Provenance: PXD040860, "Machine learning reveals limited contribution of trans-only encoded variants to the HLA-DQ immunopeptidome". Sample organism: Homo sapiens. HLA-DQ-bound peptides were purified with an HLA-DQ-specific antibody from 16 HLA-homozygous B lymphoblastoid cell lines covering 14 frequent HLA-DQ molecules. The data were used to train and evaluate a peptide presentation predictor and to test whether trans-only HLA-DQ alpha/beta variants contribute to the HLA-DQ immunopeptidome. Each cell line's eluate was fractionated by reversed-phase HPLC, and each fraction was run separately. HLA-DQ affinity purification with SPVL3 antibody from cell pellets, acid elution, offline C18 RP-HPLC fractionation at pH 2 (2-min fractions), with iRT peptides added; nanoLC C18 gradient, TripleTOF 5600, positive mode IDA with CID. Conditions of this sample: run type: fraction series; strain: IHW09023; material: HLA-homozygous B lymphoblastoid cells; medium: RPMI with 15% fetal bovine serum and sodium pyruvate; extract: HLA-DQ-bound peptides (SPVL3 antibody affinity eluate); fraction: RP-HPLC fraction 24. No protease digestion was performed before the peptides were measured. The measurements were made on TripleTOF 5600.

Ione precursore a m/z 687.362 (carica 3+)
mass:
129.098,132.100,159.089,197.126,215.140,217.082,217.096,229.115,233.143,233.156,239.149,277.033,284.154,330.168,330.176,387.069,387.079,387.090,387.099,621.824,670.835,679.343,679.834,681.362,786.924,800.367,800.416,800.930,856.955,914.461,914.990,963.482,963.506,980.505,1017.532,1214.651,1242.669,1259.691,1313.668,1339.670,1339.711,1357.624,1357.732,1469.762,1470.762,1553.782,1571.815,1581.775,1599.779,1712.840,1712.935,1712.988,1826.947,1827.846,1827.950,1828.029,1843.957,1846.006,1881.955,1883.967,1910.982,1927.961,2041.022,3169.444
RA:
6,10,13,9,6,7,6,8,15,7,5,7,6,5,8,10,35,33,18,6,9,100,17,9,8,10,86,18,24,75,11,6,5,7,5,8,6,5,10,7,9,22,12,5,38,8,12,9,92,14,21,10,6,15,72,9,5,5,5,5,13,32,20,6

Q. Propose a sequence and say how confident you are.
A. WPRRPTGEVYDIEIDTL 99%

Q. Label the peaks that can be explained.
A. 679.343 = b11²⁺, 1599.779 = b13, 800.416 = b13²⁺, 914.461 = b15²⁺, 1827.950 = b15, 1470.762 = b12, 856.955 = b14²⁺, 1357.624 = b11, 800.930 = b13²⁺ 13C, 679.834 = b11²⁺ 13C, 1712.840 = b14, 159.089 = imm. W, 1910.982 = b16-H2O, 1571.815 = a13, 132.100 = y1, 1581.775 = b13-H2O, 681.362 = p-H2O³⁺, 670.835 = b11-NH3²⁺, 1214.651 = a10, 980.505 = b8, 1339.670 = b11-H2O, 233.156 = y2, 217.082 = int. DT, 963.482 = b8-NH3, 215.140 = y2-H2O, 621.824 = b10²⁺, 1242.669 = b10, 330.168 = y3-H2O

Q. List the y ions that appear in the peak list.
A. y1 and y2.

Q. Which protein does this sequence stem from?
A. Alpha-2-HS-glycoprotein (AHSG, P12763, Bos taurus), residues 69 to 85.